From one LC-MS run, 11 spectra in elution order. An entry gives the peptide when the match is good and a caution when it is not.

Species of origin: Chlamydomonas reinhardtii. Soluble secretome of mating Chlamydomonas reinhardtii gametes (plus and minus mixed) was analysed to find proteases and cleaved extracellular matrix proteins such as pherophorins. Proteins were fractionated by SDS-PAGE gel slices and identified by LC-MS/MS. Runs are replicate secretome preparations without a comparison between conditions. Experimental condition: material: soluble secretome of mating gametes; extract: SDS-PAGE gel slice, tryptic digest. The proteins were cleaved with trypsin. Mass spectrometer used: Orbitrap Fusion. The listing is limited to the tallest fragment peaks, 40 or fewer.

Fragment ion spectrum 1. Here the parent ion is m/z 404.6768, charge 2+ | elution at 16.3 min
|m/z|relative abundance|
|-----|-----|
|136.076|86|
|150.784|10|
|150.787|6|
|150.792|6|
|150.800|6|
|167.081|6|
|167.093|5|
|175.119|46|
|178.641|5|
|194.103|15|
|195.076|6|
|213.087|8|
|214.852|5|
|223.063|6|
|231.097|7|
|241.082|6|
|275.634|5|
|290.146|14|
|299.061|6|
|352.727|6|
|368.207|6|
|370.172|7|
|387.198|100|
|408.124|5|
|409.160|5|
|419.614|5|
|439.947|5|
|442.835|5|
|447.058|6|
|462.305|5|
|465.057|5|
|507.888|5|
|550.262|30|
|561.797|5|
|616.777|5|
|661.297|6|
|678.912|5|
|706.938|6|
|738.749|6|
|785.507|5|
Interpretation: not identified

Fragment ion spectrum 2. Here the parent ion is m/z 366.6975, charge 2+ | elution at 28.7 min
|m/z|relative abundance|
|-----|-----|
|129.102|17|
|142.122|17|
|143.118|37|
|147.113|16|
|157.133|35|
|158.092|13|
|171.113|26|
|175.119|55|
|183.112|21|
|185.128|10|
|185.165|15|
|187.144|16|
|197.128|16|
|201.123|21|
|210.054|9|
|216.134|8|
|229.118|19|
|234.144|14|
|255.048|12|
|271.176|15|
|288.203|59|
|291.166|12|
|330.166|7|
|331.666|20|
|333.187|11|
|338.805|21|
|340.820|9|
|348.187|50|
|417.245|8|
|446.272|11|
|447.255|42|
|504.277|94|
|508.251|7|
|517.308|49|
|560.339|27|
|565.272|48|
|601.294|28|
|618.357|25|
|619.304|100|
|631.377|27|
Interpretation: LGVDNSK 0.85
Elemental formula: C30H53N9O12 | Precursor error: -1.3 ppm | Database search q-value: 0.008
Ion assignments:
y1-H2O 129.102
a2 143.118
y1 147.113
b2 171.113
y2-H2O 216.134
y2 234.144
y3 348.187
y6-H2O 601.294
y6 619.304

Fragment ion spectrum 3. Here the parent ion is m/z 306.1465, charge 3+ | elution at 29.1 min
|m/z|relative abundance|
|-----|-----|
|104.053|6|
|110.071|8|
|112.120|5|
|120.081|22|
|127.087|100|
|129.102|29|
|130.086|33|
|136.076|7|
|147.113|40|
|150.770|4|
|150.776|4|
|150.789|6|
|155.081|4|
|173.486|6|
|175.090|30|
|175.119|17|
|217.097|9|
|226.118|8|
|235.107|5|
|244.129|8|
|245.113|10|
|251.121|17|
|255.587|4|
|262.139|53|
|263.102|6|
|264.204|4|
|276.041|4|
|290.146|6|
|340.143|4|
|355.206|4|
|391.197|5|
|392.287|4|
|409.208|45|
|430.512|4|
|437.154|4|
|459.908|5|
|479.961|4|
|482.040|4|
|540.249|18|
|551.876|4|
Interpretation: unidentified

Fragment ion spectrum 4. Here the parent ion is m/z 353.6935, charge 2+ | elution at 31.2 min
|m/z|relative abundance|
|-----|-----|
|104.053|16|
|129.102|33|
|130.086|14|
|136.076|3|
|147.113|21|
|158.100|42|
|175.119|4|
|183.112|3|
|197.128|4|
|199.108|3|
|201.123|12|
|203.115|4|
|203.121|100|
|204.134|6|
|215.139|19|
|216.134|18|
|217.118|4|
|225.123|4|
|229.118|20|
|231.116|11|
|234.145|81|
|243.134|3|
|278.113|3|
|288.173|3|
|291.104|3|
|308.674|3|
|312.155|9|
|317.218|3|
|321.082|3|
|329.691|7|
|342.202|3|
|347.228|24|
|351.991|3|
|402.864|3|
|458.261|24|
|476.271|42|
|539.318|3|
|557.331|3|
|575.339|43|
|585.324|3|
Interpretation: unassigned

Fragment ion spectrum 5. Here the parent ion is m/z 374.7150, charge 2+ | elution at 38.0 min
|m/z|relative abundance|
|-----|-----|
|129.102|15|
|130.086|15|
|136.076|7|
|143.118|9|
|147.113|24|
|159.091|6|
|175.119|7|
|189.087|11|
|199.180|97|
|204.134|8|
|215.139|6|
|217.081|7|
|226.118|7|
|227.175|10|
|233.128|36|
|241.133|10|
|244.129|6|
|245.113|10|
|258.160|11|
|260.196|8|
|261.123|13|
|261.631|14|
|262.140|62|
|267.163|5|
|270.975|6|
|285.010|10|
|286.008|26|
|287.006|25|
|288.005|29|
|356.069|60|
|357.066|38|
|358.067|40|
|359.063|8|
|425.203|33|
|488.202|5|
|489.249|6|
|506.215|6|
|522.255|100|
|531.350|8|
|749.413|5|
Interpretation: no reliable match

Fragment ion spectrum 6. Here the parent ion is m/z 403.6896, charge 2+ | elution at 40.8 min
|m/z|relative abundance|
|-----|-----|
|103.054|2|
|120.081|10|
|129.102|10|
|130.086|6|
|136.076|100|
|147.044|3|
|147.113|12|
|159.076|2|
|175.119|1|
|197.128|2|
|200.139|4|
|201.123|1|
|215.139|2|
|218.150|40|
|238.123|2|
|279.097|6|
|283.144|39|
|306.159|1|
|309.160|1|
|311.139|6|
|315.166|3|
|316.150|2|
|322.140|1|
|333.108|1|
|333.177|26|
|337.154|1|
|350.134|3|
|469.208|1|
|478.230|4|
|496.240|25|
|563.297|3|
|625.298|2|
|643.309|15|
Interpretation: unassigned

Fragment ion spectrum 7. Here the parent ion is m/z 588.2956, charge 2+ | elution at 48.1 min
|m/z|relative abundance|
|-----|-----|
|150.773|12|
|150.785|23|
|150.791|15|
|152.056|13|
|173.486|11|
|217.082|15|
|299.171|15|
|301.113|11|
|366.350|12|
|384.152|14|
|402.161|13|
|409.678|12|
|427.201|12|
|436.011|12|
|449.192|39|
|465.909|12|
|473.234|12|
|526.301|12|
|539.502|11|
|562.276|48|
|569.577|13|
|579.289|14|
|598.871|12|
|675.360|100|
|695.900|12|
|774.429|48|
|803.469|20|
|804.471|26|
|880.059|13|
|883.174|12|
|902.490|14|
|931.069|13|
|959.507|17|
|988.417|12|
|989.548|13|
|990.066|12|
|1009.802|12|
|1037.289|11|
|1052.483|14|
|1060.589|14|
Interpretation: SEGAGGGGGKRSR 0.40
Ion assignments:
b2 217.082
b5-H2O 384.152
b5 402.161
precursor-H2O^2 579.289
y8 774.429
y10 902.490
y11 959.507

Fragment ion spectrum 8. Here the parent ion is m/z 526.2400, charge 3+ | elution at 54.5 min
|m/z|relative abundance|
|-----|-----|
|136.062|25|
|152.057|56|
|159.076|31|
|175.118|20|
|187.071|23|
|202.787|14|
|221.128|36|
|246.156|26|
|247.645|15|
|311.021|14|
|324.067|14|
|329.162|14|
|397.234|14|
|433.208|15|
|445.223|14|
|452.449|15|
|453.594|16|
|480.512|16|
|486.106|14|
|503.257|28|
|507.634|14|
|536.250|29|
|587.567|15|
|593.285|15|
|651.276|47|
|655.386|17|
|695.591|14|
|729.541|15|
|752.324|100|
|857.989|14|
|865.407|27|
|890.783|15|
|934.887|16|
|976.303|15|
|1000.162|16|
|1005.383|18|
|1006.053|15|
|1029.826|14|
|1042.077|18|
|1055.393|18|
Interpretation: not identified

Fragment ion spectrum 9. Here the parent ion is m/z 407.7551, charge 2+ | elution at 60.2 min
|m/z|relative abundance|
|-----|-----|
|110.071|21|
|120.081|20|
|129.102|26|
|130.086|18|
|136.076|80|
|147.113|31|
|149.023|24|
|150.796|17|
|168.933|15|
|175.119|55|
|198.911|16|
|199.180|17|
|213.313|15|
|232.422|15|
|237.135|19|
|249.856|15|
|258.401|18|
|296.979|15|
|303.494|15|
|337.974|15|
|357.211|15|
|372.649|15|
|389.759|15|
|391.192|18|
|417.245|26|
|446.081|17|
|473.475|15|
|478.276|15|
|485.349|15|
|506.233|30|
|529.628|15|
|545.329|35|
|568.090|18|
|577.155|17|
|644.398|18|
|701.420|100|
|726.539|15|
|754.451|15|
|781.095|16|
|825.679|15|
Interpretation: LGVGEVIK 0.85
Elemental formula: C37H67N9O11 | Precursor error: -0.4 ppm
Ion assignments:
y1-H2O 129.102
y1-NH3 130.086
y1 147.113
y5 545.329
y6 644.398
y7 701.420

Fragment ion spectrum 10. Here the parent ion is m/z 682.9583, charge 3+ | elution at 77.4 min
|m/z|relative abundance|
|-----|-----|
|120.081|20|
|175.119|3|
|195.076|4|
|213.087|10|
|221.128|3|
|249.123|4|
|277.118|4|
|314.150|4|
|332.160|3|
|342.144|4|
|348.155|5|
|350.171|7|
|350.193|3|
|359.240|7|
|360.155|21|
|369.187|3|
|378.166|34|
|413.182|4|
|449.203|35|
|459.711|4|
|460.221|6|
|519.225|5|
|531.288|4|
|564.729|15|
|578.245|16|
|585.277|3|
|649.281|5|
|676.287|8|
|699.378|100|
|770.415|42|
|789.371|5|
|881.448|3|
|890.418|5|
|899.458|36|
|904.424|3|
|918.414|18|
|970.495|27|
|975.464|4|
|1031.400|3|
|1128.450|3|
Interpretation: unknown

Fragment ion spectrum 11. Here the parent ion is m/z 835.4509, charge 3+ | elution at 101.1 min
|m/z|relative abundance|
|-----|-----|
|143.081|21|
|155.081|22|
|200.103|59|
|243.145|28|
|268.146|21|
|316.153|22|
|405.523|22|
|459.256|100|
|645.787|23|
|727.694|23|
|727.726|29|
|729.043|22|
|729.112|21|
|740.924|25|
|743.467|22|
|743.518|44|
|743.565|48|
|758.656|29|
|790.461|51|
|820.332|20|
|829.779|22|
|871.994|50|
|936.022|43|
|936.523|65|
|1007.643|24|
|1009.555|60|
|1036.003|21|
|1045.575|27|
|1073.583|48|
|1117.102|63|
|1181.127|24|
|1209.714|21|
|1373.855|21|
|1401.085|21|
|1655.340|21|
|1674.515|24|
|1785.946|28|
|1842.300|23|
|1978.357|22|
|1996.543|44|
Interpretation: not identified